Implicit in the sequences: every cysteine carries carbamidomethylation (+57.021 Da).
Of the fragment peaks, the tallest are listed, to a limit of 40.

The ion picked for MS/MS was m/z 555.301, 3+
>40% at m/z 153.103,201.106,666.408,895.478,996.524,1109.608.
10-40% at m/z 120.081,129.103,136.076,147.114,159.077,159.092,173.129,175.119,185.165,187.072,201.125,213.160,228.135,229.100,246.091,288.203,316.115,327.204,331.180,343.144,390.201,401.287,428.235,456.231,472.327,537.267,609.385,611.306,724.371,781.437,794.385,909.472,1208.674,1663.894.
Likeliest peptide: PMGGIVLTNDGHAILR
P(correct): 99%
PTMs: none
Chemical formula: C72H122N22O21S
Theoretical neutral mass: 1662.8876 Da
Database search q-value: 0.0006
From protein: T-complex protein 1 subunit gamma (SMACR_02519, A0A8S8ZL63)
Taxon: Sordaria macrospora
Measured neutral mass: 1662.881 Da
Cleavage: one end was not made by the enzyme
Order taken from the database: P1-M2
Annotation: 175.119: y1 | 185.165: internal IV-CO | 201.106: a2 | 213.160: internal IV | 228.135: internal GGI | 229.100: b2 | 246.091: internal MGG | 288.203: y2 | 327.204: internal GGIV | 343.144: b4 | 401.287: y3 | 428.235: a5 | 456.231: b5 | 472.327: y4 | 609.385: y5 | 666.408: y6 | 781.437: y7 | 895.478: y8 | 996.524: y9 | 1109.608: y10 | 1208.674: y11 | 1663.894: parent

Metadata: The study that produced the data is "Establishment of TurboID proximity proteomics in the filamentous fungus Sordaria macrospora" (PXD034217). The sample comes from Sordaria macrospora. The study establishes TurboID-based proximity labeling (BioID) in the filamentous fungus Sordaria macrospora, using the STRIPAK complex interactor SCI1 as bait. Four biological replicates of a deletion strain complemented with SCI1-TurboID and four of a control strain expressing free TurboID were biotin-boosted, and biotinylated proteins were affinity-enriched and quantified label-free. Sample details: material: mycelium; medium: Sordaria Westergaard's medium with 50 nM biotin and 40 mg/L arginine; time: 4 days growth; treatment: biotin boost 10 µM, 30 min; extract: biotin affinity purification (Strep-Tactin). Peptides were generated by digestion with trypsin. Spectrometer: Q Exactive HF. Peaks come from MaxQuant's processed lists, in which most multiply charged fragments are given as 1+.